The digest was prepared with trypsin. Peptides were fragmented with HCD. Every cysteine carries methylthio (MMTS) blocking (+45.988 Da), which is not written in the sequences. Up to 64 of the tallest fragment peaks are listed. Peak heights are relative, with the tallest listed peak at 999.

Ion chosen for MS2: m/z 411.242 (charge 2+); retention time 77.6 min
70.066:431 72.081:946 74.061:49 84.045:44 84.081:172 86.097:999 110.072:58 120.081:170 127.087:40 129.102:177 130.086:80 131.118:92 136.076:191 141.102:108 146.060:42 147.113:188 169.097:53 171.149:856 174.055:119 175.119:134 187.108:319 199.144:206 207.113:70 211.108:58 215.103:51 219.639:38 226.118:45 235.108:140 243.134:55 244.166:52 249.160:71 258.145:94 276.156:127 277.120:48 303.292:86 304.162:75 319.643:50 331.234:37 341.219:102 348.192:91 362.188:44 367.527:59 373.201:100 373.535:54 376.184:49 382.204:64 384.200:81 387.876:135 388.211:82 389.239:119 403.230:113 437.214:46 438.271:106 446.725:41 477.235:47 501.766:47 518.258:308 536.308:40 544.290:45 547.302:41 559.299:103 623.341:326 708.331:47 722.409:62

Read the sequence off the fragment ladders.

A neutral mass of 820.469 Da follows from the precursor at m/z 411.242 with charge 2+.

Reading from the C-terminal end, the y series starts at water plus a proton (19.018):
y1 147.113: +128.095 = K
y2 276.156: +129.043 = E
y3 389.239: +113.083 = L/I
y4 536.308: +147.069 = F
y5 623.341: +87.033 = S
y6 722.409: +99.068 = V
From the final y ion to the full peptide (MH+): 99.07 = V

Record: peptide VVSFLEK, matched; mass 820.469 Da, calculated. The ladders do not distinguish L from I.

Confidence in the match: almost certain, 99%
Ion assignments: 72.081: immonium V, 84.045: immonium E-H2O, 84.081: immonium K-NH3, 86.097: immonium L/I, 120.081: immonium F, 129.102: y1-H2O, 130.086: y1-NH3, 147.113: y1, 169.097: int(VS-H2O), 171.149: a2, 187.108: int(VS), 199.144: b2, 207.113: int(SF-CO), 235.108: int(SF), 243.134: int(LE), 258.145: y2-H2O, 276.156: y2, 348.192: int(SFL), 389.239: y3, 477.235: int(SFLE), 536.308: y4, 623.341: y5, 722.409: y6